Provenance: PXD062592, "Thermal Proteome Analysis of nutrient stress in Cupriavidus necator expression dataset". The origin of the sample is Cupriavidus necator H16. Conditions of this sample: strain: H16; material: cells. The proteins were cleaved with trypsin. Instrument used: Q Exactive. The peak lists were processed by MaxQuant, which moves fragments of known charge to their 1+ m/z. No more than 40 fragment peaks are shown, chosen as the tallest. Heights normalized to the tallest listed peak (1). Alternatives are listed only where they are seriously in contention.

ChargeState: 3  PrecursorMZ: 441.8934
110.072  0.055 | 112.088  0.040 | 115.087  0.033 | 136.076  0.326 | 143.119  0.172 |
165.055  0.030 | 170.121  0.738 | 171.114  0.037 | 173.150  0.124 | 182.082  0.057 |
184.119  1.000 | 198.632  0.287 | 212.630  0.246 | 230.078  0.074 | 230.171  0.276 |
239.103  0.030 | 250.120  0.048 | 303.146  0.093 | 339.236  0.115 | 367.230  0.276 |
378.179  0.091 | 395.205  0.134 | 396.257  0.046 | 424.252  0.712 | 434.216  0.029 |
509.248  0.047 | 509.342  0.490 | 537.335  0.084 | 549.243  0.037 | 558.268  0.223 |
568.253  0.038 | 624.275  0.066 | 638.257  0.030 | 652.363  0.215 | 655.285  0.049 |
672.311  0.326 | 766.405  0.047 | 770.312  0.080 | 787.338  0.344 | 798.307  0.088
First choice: [TMT6plex]-HGLDNYRGY, very high
Mods: a TMT 6/10/11-plex tag on the N-terminus
Molecular formula: C56[13C]4H87N16[15N]O17
Error: +1.0 ppm
Bonds covered: 8 of 8
Peptide ends: one end was not made by the enzyme
Stretches of unproven order: none
Assigned peaks: y1 = 182.082, y2 = 239.103, y3 = 395.205, y4 = 558.268, y5 = 672.311, y6 = 787.338, b1 = 367.230, b1++ = 184.119, b2 = 424.252, b2++ = 212.630, b3 = 537.335, b4 = 652.363, b5 = 766.405, y3-NH3 = 378.179, y5-NH3 = 655.285, y6-NH3 = 770.312, a1 = 339.236, a2 = 396.257, a3 = 509.342, internal-GL-CO = 143.119, internal-GL = 171.114, internal-DN = 230.078, internal-NYR = 434.216, internal-DNYR = 549.243, immonium H = 110.072, immonium R-NH3 = 112.088, immonium Y = 136.076, tag ion = 230.171